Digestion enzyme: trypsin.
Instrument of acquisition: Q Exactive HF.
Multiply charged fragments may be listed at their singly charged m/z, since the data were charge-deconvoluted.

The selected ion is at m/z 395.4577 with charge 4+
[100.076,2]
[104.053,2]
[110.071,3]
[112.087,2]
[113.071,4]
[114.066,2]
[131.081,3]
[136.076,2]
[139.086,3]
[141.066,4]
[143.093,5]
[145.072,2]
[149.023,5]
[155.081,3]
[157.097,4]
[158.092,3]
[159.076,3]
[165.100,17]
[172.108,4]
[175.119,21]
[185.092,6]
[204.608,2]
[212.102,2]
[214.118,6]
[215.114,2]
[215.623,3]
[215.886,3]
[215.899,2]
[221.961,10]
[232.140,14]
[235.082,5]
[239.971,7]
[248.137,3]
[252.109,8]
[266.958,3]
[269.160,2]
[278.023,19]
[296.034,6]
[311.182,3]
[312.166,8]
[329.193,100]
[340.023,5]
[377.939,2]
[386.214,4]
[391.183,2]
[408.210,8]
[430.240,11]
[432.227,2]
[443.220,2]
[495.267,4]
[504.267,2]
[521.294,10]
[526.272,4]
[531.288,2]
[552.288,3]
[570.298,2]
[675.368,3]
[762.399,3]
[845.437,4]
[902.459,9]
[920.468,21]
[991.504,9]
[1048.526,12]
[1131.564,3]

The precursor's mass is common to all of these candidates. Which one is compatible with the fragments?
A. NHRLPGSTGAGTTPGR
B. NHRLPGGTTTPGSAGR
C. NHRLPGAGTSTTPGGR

Select A (NHRLPGSTGAGTTPGR). The matched b and y ions number 17 for A, 8 for B and 9 for C.

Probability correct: 99%
Ion assignments: 329.193 y3 | 920.468 b9 | 175.119 y1 | 165.100 y3^2+ | 232.140 y2 | 1048.526 b11 | 430.240 y4 | 521.294 b4 | 991.504 b10 | 902.459 b9-18 | 408.210 b3 | 252.109 b2 | 312.166 y3-17 | 235.082 b2-17 | 845.437 b8-18 | 141.066 TG-18 internal | 762.399 b7 | 1131.564 b12-18 | 155.081 PG internal | 110.071 imm H | 158.092 y1-17 | 675.368 b6 | 131.081 TG-28 internal | 311.182 y3-18 | 215.623 y4^2+ | 159.076 TG internal | 391.183 b3-17 | 504.267 b4-17 | 432.227 b8^2+ | 112.087 imm R-17 | 215.114 y2-17 | 204.608 b3^2+ | 570.298 y6-18 | 531.288 y5